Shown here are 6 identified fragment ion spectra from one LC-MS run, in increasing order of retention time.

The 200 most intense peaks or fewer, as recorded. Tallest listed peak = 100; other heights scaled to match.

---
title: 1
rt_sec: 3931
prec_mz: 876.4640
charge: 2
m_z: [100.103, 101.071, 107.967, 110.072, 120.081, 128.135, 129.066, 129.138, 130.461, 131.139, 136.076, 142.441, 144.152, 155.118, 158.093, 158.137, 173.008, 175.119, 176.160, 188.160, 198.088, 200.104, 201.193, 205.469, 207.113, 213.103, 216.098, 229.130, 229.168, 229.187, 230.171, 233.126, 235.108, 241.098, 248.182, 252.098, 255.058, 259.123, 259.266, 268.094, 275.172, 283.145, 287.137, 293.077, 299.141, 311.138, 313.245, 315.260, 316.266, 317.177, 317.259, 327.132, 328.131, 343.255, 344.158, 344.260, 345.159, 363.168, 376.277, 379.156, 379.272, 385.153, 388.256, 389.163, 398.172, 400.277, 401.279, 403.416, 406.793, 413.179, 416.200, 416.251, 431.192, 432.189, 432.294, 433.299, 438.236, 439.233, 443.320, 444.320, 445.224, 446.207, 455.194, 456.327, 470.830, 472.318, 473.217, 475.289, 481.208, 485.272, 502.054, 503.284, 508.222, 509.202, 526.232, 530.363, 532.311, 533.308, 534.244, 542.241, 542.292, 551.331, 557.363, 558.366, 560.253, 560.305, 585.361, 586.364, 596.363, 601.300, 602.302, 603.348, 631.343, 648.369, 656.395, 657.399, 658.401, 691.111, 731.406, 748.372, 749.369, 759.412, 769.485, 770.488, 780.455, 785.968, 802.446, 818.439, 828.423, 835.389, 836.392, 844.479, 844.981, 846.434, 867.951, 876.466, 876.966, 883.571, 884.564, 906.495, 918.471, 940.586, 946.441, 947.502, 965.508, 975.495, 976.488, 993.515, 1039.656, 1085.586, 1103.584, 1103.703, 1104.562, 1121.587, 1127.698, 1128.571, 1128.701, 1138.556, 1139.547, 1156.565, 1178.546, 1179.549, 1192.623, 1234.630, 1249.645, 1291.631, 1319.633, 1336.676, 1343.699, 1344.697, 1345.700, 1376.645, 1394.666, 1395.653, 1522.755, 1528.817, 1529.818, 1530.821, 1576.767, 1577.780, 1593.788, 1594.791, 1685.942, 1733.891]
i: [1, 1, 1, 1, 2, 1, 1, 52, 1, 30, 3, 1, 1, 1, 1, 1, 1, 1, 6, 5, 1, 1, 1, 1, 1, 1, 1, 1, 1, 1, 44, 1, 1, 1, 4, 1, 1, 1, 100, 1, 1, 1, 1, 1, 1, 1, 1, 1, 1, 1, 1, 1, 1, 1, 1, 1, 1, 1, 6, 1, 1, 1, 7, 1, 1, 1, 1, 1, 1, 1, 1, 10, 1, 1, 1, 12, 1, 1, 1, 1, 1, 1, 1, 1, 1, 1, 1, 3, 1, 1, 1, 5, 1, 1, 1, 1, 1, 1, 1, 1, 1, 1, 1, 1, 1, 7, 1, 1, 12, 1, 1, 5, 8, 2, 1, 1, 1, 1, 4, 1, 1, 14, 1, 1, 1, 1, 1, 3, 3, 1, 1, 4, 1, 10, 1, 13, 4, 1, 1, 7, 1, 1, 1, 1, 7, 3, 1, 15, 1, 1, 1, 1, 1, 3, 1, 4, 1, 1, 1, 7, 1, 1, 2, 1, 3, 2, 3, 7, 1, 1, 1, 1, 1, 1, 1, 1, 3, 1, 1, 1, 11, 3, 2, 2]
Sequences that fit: {"(+229.16)-WSGAQSFYYGK(+229.16)": "very strong"}
Formula: C78[13C]8H120N16[15N]2O21
Protein match: Germination-specific N-acetylmuramoyl-L-alanine amidase (cwlD, P50864)
Peak assignments: 101.071: imm Q, 120.081: imm F, 128.135: tag reporter, 129.066: int(GA), 129.138: tag reporter, 131.139: tag reporter, 136.076: imm Y, 198.088: int(QS-H2O), 200.104: int(AQ), 207.113: int(SF-CO), 216.098: int(QS), 230.171: cleaved tag, 235.108: int(SF), 283.145: int(FY-CO), 287.137: int(AQS), 311.138: int(FY), 344.158: int(SGAQ), 345.159: int(QSF-H2O), 363.168: int(QSF), 376.277: y1+, 388.256: a1+, 398.172: int(SFY), 416.251: b1+, 433.299: y2+, 475.289: a2+, 485.272: b2-H2O+, 503.284: b2+, 526.232: int(QSFY), 532.311: a3+, 542.292: b3-H2O+, 560.305: b3+, 596.363: y3+, 603.348: a4+, 631.343: b4+, 818.439: a6+, 828.423: b6-H2O+, 846.434: b6+, 867.951: prec-NH3++, 876.466: prec++, 876.966: prec++ iso1, 906.495: y5+, 975.495: b7-H2O+, 1103.584: y7-H2O+, 1104.562: y7-NH3+, 1121.587: y7+, 1128.571: a8+, 1138.556: b8-H2O+, 1156.565: b8+, 1192.623: y8+, 1249.645: y9+, 1291.631: a9+, 1319.633: b9+, 1336.676: y10+, 1376.645: b10+

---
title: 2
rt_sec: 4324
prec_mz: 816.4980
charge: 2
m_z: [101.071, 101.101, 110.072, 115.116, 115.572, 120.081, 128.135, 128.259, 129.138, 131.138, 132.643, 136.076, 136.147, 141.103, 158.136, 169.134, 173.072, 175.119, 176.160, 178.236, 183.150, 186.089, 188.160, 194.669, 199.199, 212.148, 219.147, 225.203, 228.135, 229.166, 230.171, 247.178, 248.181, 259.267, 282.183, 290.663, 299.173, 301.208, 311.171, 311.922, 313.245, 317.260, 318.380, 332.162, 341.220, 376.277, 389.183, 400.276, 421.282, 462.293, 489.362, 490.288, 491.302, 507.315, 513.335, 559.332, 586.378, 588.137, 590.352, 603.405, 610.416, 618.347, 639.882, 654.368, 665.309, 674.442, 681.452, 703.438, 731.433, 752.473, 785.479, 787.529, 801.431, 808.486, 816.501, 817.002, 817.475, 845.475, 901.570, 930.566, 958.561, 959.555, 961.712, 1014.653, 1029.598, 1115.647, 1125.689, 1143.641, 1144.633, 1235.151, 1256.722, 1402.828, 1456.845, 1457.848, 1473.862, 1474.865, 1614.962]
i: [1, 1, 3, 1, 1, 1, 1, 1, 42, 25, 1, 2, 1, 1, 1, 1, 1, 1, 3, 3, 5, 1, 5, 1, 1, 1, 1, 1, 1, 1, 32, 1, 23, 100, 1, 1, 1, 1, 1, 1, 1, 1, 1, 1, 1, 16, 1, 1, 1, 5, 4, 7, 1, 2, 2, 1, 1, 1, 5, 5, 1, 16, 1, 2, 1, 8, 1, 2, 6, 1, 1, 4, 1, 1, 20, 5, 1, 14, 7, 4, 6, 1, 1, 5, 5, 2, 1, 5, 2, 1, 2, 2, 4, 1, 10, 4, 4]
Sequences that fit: {"(+229.16)-PYQINIANIK(+229.16)": "very strong"}
Formula: C70[13C]8H128N16[15N]2O19
Protein match: Uncharacterized protein YdgA (ydgA, P96699)
Peak assignments: 101.071: imm Q, 128.135: tag reporter, 129.138: tag reporter, 131.138: tag reporter, 136.076: imm Y, 230.171: cleaved tag, 299.173: int(NIA), 341.220: int(INI), 376.277: y1+, 462.293: a2+, 489.362: y2+, 490.288: b2+, 586.378: y3-NH3+, 590.352: a3+, 603.405: y3+, 618.347: b3+, 674.442: y4+, 703.438: a4+, 731.433: b4+, 787.529: y5+, 816.501: prec++, 817.002: prec++ iso1, 817.475: a5+, 845.475: b5+, 901.570: y6+, 930.566: a6+, 958.561: b6+, 1014.653: y7+, 1029.598: b7+, 1115.647: a8+, 1125.689: y8-NH3+, 1143.641: b8+, 1256.722: b9+

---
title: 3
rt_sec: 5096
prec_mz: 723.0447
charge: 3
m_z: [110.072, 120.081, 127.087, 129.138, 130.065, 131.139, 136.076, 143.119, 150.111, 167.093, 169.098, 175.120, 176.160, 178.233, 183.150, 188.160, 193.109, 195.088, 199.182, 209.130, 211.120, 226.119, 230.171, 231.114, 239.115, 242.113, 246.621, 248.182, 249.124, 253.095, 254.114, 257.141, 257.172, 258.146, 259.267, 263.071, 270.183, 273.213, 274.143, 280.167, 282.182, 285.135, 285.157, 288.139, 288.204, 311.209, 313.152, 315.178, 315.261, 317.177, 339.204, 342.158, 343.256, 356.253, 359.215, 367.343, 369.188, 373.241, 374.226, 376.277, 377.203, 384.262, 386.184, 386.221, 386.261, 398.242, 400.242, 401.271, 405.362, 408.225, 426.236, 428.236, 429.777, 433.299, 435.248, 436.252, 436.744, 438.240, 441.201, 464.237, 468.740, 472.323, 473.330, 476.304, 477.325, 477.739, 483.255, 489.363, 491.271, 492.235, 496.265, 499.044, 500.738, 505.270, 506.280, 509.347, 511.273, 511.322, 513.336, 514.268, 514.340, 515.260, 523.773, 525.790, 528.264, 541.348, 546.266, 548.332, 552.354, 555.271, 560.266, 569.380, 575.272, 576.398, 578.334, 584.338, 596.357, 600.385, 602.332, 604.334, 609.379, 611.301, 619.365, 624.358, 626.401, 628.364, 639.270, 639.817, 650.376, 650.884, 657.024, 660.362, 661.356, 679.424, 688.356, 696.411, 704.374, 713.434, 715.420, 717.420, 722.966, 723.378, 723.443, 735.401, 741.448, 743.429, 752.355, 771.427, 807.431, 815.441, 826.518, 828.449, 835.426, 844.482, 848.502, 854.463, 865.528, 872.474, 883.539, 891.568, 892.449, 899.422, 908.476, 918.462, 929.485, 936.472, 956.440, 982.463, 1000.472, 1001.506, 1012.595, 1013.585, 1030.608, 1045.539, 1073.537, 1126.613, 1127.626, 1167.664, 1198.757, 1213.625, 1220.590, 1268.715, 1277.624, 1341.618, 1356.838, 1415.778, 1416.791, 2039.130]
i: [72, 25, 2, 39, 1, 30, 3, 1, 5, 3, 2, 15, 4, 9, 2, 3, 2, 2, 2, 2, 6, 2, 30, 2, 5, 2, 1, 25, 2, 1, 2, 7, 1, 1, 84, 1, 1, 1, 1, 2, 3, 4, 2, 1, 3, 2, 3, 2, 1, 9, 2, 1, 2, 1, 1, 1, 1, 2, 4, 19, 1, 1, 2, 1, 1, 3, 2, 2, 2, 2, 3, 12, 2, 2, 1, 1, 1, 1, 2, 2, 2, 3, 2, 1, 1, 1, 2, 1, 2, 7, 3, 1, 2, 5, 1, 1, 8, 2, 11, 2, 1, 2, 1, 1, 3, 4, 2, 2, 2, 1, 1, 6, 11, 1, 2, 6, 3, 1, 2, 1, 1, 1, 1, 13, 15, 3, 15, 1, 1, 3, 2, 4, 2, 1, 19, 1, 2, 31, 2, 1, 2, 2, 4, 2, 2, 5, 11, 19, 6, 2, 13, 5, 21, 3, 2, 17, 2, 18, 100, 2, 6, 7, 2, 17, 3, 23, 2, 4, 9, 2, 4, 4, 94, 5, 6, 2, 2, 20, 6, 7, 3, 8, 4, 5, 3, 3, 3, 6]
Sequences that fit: {"(+229.16)-M(+15.99)DM(+15.99)LFTHFGLSGPAILR": "very strong"}
Formula: C95[13C]4H156N23[15N]O26S2
Protein match: Uncharacterized protein YtfP (ytfP, Q795R8)
Peak assignments: 110.072: imm H, 120.081: imm F, 129.138: tag reporter, 131.139: tag reporter, 169.098: int(PA), 175.120: y1+, 211.120: int(TH-CO), 226.119: int(GPA), 230.171: cleaved tag, 231.114: int(FT-H2O), 239.115: int(TH), 242.113: int(SGP), 249.124: int(FT), 257.141: int(HF-CO), 258.146: int(GLS), 263.071: int(DM(+15.99)), 282.182: int(PAI), 285.135: int(HF), 288.204: y2+, 313.152: int(SGPA), 339.204: int(GPAI), 342.158: int(HFG), 377.203: b1+, 384.262: y3-NH3+, 386.184: int(FTH), 428.236: b2-CH4SO+, 464.237: a2+, 472.323: y4+, 473.330: y4+ iso1, 492.235: b2+, 552.354: y5-NH3+, 560.266: b7-H2O++, 569.380: y5+, 575.272: b3-CH4SO+, 584.338: y11++, 609.379: y6-NH3+, 626.401: y6+, 639.270: b3+, 688.356: b4-CH4SO+, 696.411: y7-NH3+, 713.434: y7+, 752.355: b4+, 826.518: y8+, 835.426: b5-CH4SO+, 865.528: y9-H2O+, 883.539: y9+, 899.422: b5+, 936.472: b6-CH4SO+, 982.463: b6-H2O+, 1000.472: b6+, 1012.595: y10-H2O+, 1013.585: y10-NH3+, 1030.608: y10+, 1073.537: b7-CH4SO+, 1167.664: y11+, 1268.715: y12+, 1277.624: b9-CH4SO+, 1341.618: b9+, 1415.778: y13+, 1416.791: y13+ iso1

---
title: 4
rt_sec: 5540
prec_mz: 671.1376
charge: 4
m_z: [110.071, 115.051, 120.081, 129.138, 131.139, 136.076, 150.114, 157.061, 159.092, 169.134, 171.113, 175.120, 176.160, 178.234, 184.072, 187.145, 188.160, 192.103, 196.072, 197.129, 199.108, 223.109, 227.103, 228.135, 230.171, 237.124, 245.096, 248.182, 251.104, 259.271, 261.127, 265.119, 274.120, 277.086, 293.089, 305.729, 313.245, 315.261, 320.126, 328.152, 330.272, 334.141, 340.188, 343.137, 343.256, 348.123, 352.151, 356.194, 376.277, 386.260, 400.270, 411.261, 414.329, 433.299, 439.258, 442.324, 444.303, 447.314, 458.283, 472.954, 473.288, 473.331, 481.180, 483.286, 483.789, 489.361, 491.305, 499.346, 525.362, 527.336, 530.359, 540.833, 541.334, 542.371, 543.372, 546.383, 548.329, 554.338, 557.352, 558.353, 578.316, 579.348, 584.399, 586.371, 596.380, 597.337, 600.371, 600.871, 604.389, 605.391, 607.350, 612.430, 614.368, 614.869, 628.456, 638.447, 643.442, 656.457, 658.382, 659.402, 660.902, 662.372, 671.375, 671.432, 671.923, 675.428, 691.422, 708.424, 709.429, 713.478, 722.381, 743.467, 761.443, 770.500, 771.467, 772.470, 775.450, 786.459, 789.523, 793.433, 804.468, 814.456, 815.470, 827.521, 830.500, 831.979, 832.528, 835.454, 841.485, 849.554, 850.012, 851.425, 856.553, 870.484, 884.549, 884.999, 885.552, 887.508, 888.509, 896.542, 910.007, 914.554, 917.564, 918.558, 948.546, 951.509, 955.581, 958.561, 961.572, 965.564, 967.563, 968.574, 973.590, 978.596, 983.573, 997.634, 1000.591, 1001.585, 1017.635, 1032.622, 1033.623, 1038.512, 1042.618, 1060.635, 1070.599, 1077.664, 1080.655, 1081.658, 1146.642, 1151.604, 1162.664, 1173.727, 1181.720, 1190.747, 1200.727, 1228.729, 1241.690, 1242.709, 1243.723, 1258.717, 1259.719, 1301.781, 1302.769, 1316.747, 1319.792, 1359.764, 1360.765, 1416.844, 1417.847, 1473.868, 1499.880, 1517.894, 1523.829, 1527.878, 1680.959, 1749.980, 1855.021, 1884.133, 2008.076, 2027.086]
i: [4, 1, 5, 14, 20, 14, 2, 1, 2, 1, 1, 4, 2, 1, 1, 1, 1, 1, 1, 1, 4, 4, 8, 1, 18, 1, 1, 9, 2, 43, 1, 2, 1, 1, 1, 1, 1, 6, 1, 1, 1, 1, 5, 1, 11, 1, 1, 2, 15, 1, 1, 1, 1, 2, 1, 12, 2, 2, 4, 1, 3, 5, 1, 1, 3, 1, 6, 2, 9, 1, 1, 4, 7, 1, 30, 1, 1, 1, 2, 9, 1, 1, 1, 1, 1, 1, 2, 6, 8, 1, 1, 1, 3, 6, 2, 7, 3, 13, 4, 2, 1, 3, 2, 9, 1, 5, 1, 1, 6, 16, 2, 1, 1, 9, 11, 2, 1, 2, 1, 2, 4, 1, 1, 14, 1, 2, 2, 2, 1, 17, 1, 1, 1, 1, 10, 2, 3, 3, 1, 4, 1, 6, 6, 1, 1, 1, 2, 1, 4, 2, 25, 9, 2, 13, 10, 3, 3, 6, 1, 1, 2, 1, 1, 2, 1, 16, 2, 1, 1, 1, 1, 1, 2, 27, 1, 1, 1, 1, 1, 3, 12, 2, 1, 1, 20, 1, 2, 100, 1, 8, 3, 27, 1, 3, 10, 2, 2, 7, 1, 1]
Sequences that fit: {"(+229.16)-IVTIGGGSSYTPELVEGFIK(+229.16)R": "very strong"}
Formula: C117[13C]8H203N27[15N]2O35
Protein match: Probable 6-phospho-beta-glucosidase (licH, P46320)
Peak assignments: 115.051: int(GG), 120.081: imm F, 129.138: tag reporter, 131.139: tag reporter, 136.076: imm Y, 171.113: int(IG), 175.120: y1+, 199.108: int(TP), 223.109: int(SY-CO), 227.103: int(PE), 228.135: int(IGG), 230.171: cleaved tag, 237.124: int(YT-CO), 251.104: int(SY), 265.119: int(YT), 315.261: a1+, 328.152: int(TPE), 334.141: int(EGF), 340.188: int(PEL), 343.256: b1+, 352.151: int(SYT), 414.329: a2+, 439.258: int(PELV), 442.324: b2+, 472.954: y10+++, 525.362: b3-H2O+, 543.372: b3+, 638.447: b4-H2O+, 656.457: b4+, 713.478: b5+, 770.500: b6+, 827.521: b7+, 831.979: y12-H2O++, 832.528: y5-NH3+, 849.554: y5+, 896.542: b8-H2O+, 914.554: b8+, 961.572: y6-NH3+, 973.590: a9+, 978.596: y6+, 983.573: b9-H2O+, 1001.585: b9+, 1060.635: y7-NH3+, 1077.664: y7+, 1146.642: b10-H2O+, 1173.727: y8-NH3+, 1190.747: y8+, 1301.781: y9-H2O+, 1319.792: y9+, 1416.844: y10+, 1417.847: y10+ iso1, 1499.880: y11-H2O+, 1517.894: y11+, 1680.959: y12+, 1749.980: y13-H2O+, 1855.021: y14+, 2008.076: y17-H2O+

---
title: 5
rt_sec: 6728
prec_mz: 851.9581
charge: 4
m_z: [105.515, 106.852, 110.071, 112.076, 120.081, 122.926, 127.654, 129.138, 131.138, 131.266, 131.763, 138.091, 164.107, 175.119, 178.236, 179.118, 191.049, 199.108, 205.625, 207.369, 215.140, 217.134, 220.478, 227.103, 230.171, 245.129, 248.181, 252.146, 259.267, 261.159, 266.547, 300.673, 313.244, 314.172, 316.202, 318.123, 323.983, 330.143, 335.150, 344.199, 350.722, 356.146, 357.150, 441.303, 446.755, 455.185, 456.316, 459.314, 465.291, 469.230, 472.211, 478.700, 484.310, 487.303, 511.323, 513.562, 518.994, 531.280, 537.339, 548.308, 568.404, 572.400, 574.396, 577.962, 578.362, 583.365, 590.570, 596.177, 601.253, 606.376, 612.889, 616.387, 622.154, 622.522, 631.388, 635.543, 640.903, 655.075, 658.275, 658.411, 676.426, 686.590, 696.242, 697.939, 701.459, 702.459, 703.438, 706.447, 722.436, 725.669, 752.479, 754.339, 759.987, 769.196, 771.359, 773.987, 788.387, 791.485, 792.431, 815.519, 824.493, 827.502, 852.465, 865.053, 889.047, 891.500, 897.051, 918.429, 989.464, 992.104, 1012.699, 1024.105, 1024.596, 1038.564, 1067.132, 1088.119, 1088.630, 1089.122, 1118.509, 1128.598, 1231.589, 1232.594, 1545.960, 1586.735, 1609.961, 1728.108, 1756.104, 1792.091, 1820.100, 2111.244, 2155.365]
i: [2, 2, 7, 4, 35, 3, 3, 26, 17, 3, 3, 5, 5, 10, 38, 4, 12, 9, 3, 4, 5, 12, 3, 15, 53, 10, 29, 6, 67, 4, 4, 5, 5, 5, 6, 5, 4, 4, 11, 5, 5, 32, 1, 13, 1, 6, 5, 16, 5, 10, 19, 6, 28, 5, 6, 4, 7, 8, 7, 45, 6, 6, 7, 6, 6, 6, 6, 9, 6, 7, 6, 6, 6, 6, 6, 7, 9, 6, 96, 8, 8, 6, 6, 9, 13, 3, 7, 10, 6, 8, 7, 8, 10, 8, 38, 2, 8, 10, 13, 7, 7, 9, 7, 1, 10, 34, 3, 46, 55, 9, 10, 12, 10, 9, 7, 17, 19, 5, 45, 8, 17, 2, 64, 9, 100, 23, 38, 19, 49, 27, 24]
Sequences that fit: {"(+42.01)-M(+15.99)K(+229.16)PFVFITK(+229.16)PIPEEIEAFIGEHC(+57.02)R": "strong"}
Formula: C152[13C]8H248N34[15N]2O41S2
Protein match: Glyoxylate reductase / Glyoxylate reductase / Hydroxypyruvate reductase (B4122_1746, A0AAP1E3X5)
Peak assignments: 110.071: imm H, 120.081: imm F, 129.138: tag reporter, 131.138: tag reporter, 175.119: y1+, 230.171: cleaved tag, 314.172: b3-NH3++, 318.123: y2-NH3+, 335.150: y2+, 344.199: int(PFV), 356.146: int(PEE), 357.150: int(PEE) iso1, 455.185: y3-NH3+, 469.230: int(IPEE), 472.211: y3+, 568.404: int(K(+229.16)PI), 572.400: int(ITK(+229.16)), 601.253: y4+, 658.275: y5+, 701.459: int(K(+229.16)PFV), 702.459: int(K(+229.16)PFV) iso1, 754.339: y6-NH3+, 771.359: y6+, 918.429: y7+, 989.464: y8+, 1118.509: y9+, 1231.589: y10+, 1232.594: y10+ iso1, 1586.735: y13+

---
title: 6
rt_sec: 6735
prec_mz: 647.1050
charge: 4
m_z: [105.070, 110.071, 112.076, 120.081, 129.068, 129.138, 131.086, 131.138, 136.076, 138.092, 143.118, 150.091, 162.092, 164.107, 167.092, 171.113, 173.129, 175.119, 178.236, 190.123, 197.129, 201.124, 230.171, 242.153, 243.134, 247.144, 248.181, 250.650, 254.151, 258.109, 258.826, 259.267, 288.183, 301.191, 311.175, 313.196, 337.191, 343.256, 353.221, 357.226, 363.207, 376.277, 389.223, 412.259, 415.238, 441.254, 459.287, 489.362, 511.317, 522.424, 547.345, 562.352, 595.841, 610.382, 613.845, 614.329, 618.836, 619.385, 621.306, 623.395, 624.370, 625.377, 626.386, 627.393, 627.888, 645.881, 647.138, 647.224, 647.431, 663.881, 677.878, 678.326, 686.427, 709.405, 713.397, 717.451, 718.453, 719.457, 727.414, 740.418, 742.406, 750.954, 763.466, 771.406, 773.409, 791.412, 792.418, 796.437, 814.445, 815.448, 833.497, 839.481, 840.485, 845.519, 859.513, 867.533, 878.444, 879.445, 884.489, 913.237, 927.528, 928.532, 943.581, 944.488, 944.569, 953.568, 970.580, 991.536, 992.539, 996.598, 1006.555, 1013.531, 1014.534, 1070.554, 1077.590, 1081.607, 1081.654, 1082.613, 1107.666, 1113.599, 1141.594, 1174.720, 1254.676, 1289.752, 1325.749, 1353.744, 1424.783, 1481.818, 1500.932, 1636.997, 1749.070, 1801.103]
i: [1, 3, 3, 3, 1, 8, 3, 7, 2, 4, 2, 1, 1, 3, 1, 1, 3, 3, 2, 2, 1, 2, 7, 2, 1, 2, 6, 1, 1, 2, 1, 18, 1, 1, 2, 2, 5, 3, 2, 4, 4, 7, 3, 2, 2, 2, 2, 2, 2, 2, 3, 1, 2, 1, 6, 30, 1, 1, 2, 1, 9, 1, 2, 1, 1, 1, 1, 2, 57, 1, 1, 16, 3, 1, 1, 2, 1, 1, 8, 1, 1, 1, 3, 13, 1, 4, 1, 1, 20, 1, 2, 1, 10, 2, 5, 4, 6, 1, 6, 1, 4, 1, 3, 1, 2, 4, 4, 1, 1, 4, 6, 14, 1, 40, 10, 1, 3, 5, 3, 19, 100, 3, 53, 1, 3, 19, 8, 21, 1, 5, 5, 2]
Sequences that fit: {"(+229.16)-ISGHM(+15.99)LEGALVAGLLSIGAEVM(+15.99)R": "very strong"}
Formula: C109[13C]4H194N29[15N]O34S2
Protein match: Phosphoglucosamine mutase (glmM, O34824)
Peak assignments: 110.071: imm H, 129.138: tag reporter, 131.138: tag reporter, 143.118: int(VA-CO), 171.113: int(VA), 173.129: int(LS-CO), 175.119: y1+, 201.124: int(LS), 230.171: cleaved tag, 242.153: int(GAL), 243.134: int(LE), 258.109: int(EGA), 343.256: b1+, 357.226: y3-CH4SO+, 614.329: y6-CH4SO+, 618.836: b10-H2O++, 621.306: y5+, 624.370: b4+, 625.377: b4+ iso1, 678.326: y6+, 727.414: y7-CH4SO+, 771.406: b5+, 791.412: y7+, 792.418: y7+ iso1, 814.445: y8-CH4SO+, 815.448: y8-CH4SO+ iso1, 878.444: y8+, 879.445: y8+ iso1, 884.489: b6+, 927.528: y9-CH4SO+, 928.532: y9-CH4SO+ iso1, 991.536: y9+, 992.539: y9+ iso1, 1006.555: b8-CH4SO+, 1013.531: b7+, 1014.534: b7+ iso1, 1070.554: b8+, 1077.590: b9-CH4SO+, 1113.599: a9+, 1141.594: b9+, 1254.676: b10+, 1289.752: b11-CH4SO+, 1325.749: a11+, 1353.744: b11+, 1424.783: b12+, 1481.818: b13+

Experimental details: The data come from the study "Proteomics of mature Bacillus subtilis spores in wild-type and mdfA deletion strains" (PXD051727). Sample source (organism): Bacillus subtilis PY79. Sample conditions: strain: PY79; material: mature spores; extract: high pH reversed-phase peptide fraction; fraction: 7. Enzyme used for proteolysis: trypsin. Which instrument? Orbitrap Fusion.